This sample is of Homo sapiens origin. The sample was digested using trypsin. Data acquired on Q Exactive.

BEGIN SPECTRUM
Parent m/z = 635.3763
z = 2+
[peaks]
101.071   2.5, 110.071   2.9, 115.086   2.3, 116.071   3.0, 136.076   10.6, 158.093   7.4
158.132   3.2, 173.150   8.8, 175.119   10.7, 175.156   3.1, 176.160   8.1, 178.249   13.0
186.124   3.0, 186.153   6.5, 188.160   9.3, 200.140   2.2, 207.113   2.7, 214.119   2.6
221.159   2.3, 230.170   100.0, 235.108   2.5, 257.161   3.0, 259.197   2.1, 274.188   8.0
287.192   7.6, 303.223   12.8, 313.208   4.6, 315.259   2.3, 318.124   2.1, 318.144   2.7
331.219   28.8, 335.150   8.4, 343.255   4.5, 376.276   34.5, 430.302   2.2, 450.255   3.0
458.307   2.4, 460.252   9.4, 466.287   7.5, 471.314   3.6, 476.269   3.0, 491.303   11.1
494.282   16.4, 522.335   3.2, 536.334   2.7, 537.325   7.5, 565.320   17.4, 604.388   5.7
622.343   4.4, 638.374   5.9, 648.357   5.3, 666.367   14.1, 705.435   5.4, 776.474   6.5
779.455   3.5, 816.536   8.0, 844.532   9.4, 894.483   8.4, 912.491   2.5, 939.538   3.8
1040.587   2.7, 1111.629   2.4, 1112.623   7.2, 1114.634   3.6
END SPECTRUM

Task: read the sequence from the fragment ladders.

Precursor m/z 635.3763, charge 2+, neutral mass 1268.738 Da.

y ladder, read from the C-terminal end, beginning with water plus a proton (19.018):
y1 376.276: +357.258 = K(+229.16)
y2 491.303: +115.027 = D
y3 604.388: +113.085 = L/I
y4 705.435: +101.047 = T
y5 776.474: +71.039 = A
y6 939.538: +163.064 = Y
Gap from the last y ion to MH+: 330.21 = T with the terminal +229.16

b ladder, read from the N-terminal end, beginning with a proton (1.007):
b1 331.219: +330.212 = T with the terminal +229.16
b2 494.282: +163.063 = Y
b3 565.320: +71.038 = A
b4 666.367: +101.047 = T
b5 779.455: +113.088 = L/I
b6 894.483: +115.028 = D
Between the last b ion and the whole peptide (MH+ - H2O): 357.25 = K(+229.16)

Answer: the peptide is [TMT6plex]-TYATIDK[TMT6plex], with calculated mass 1268.738 Da. Caveat: nothing in these steps tells L from I.

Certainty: firm, 99%
Peak labels: 376.28 y(1); 491.30 y(2); 604.39 y(3); 705.44 y(4); 776.47 y(5); 939.54 y(6); 331.22 b(1); 494.28 b(2); 565.32 b(3); 666.37 b(4); 779.46 b(5); 894.48 b(6); 476.27 b(2)-H2O; 648.36 b(4)-H2O; 303.22 a(1); 466.29 a(2); 537.33 a(3); 638.37 a(4); 136.08 immonium Y; 230.17 tag ion